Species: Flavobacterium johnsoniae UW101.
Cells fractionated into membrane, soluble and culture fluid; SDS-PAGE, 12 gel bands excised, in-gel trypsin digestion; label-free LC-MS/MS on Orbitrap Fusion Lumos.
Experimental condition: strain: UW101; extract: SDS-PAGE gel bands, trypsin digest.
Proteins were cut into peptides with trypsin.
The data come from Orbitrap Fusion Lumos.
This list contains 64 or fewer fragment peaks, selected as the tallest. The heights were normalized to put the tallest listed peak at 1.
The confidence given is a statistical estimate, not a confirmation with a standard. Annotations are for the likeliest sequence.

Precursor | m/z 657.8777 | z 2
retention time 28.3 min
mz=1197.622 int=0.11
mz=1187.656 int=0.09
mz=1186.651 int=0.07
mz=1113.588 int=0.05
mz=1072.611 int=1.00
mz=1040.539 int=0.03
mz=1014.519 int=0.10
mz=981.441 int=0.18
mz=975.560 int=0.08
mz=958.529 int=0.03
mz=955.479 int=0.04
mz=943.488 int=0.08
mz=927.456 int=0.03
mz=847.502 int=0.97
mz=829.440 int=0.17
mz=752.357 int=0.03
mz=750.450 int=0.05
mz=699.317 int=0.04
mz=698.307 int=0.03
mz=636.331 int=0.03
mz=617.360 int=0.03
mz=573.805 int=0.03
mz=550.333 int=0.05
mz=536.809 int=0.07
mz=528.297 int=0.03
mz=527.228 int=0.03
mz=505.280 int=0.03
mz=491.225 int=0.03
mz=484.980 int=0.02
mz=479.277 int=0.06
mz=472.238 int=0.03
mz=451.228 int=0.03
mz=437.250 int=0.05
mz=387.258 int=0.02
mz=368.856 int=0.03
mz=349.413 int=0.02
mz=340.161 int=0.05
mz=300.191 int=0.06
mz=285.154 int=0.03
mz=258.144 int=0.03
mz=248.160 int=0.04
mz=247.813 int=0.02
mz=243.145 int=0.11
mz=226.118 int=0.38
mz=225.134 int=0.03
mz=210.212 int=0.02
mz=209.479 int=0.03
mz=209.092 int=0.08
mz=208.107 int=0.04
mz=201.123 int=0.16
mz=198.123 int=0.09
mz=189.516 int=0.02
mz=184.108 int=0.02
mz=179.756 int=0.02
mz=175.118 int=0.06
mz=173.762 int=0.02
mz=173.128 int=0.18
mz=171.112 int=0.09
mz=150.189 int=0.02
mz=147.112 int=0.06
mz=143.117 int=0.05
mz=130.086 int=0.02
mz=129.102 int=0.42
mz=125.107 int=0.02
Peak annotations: 175.118: y1 +R | 437.250: y3 +YV | 550.333: y4 +I | 750.450: y6 +SI | 847.502: y7 +P | 975.560: y8 +Q | 1072.611: y9 +P | 536.809: y9^2+ | 1186.651: y10 +N | 243.145: b2 +KN | 958.529: y8-NH3 | 479.277: y8-H2O^2+ | 528.297: y9-NH3^2+ | 225.134: b2-H2O | 226.118: b2-NH3 | 451.228: b4-NH3 | 340.161: internal NPQ | 1187.656: y10 iso1
Candidate: KNPQPSIIYVR
Match probability: 99%
Lower-ranked matches: none
Modified residues: none
Chemical formula: C60H99N17O16
Theoretical neutral mass: 1313.7456 Da
Precursor error: -3.6 ppm
Explained intensity: 54%
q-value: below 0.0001
Measured neutral mass: 1313.741 Da
Probably mixed in: TVVANPDLTQGAK, 2+, precursor 657.35. Ions: 147.112: y1 | 201.123: b2 | 300.191: b3 | 617.360: y6 | 829.440: y8 | 1014.519: y10 | 1113.588: y11